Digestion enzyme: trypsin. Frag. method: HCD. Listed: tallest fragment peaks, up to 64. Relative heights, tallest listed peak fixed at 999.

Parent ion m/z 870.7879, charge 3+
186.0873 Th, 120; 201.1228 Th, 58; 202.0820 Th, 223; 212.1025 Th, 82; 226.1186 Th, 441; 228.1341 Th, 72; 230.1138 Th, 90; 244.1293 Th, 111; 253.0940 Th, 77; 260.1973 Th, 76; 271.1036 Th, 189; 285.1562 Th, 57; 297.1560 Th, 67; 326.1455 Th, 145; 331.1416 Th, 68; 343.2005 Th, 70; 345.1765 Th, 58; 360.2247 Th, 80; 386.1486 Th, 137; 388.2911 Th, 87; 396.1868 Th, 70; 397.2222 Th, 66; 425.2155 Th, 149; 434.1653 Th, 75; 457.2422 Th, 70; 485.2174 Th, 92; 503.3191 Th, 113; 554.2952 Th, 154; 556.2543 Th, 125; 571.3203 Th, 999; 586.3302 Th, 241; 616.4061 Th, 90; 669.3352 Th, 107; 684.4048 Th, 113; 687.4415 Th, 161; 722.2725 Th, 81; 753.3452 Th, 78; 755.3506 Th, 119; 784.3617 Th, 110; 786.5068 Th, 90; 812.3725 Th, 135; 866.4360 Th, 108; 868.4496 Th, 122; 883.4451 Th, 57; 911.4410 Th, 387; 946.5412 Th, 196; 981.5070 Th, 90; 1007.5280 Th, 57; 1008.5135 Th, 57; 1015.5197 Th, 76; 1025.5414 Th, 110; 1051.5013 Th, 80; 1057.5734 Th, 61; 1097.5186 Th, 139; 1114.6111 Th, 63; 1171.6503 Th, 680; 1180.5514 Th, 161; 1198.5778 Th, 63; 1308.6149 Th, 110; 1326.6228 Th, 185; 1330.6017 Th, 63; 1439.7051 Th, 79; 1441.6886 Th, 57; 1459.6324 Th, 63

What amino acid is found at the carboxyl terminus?
K, lysine.

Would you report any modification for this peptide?
Yes, the peptide has carbamylation on the N-terminus, carbamidomethylation on C4 and carbamidomethylation on C15.

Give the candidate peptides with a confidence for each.
(+43.01)-SITC(+57.02)IHGVWTQLPQC(+57.02)VAIDKLK, near certain

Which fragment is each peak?
  260.1973 y2
  388.2911 y3
  503.3191 y4
  616.4061 y5
  687.4415 y6
  786.5068 y7
  946.5412 y8
  1171.6503 y10
  586.3302 y10(2+)
  244.1293 b2
  345.1765 b3
  755.3506 b6
  812.3725 b7
  911.4410 b8
  1097.5186 b9
  1198.5778 b10
  1326.6228 b11
  1439.7051 b12
  1057.5734 y9-17
  226.1186 b2-18
  1180.5514 b10-18
  1308.6149 b11-18
  883.4451 a8
  212.1025 TQ-18 internal
  230.1138 TQ internal
  331.1416 C(+57.02)VA internal
  343.2005 TQL internal
  386.1486 PQC(+57.02) internal
  485.2174 PQC(+57.02)V internal
  556.2543 PQC(+57.02)VA internal
  669.3352 PQC(+57.02)VAI internal

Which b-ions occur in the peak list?
b2, b3, b6, b7, b8, b9, b10, b11 and b12.